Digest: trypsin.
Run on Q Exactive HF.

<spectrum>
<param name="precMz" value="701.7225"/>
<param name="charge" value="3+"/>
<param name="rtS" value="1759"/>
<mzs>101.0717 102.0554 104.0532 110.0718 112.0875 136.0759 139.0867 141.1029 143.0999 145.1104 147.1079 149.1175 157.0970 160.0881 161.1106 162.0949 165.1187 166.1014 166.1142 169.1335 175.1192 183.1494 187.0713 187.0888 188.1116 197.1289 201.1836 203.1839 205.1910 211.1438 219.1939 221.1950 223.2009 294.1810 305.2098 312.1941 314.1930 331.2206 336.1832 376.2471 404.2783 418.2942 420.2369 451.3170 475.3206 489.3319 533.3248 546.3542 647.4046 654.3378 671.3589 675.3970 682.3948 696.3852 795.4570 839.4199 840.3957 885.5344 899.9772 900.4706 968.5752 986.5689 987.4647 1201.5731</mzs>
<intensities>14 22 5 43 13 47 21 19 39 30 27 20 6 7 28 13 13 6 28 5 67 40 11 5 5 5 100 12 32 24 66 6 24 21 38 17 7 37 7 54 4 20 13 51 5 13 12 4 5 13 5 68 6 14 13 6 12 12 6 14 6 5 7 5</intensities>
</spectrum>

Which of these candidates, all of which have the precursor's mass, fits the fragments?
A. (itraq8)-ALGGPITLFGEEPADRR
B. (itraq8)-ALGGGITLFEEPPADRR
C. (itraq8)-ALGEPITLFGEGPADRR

Final answer: C, (itraq8)-ALGEPITLFGEGPADRR. Tally of matched b and y ions: 6 for A, 6 for B and 11 for C.

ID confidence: 0.99
Fragment ions:
b4: 675.3970
y1: 175.1192
b1: 376.2471
intact tag: 305.2098
y2: 331.2206
y2^2: 166.1142
immonium E: 102.0554
int. PIT-H2O: 294.1810
int. PIT: 312.1941
immonium R-NH3: 112.0875
b2: 489.3319
y6-NH3: 654.3378
b6: 885.5344
y8-NH3: 840.3957
y2-NH3: 314.1930
y6^2: 336.1832
y9-NH3: 987.4647
b7-H2O: 968.5752
y8-H2O: 839.4199
y6: 671.3589
b7: 986.5689
a4: 647.4046
b3: 546.3542